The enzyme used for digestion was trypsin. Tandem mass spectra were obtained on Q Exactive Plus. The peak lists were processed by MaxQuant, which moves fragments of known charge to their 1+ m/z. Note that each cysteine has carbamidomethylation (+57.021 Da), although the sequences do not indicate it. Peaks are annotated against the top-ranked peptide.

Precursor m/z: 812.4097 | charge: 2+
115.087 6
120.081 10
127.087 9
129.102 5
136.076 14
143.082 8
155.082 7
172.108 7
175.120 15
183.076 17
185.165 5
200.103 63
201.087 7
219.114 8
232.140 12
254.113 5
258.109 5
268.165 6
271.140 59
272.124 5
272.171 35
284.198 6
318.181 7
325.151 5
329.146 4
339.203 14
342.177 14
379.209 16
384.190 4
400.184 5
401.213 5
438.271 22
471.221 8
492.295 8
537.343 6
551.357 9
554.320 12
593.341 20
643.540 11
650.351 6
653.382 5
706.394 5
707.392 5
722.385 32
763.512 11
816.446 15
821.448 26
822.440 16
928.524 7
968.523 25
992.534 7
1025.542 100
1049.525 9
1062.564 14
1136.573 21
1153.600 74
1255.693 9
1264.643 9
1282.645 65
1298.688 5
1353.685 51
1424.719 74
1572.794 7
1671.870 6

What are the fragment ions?
115.087 -> int. AA-CO; 120.081 -> Imm-F; 143.082 -> int. AA; 172.108 -> a2; 175.120 -> y1; 183.076 -> b2-NH3; 200.103 -> b2; 201.087 -> int. AE; 232.140 -> y2; 254.113 -> b3-NH3; 258.109 -> int. EQ; 271.140 -> b3; 272.124 -> int. AAE; 318.181 -> int. LFG; 325.151 -> b4-NH3; 329.146 -> int. AEQ; 342.177 -> b4; 379.209 -> y3; 400.184 -> int. QAAE; 471.221 -> b5; 492.295 -> y4; 593.341 -> y5; 722.385 -> y6; 821.448 -> y7; 968.523 -> y8; 1025.542 -> y9; 1136.573 -> y10-NH3; 1153.600 -> y10; 1264.643 -> y11-H2O; 1282.645 -> y11; 1353.685 -> y12; 1424.719 -> y13

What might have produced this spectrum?
AQAAEQGFVETLFGR
Match probability: 99%

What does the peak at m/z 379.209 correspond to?
m/z 379.209, ion y3, the last 3 residues (FGR), charge 1+.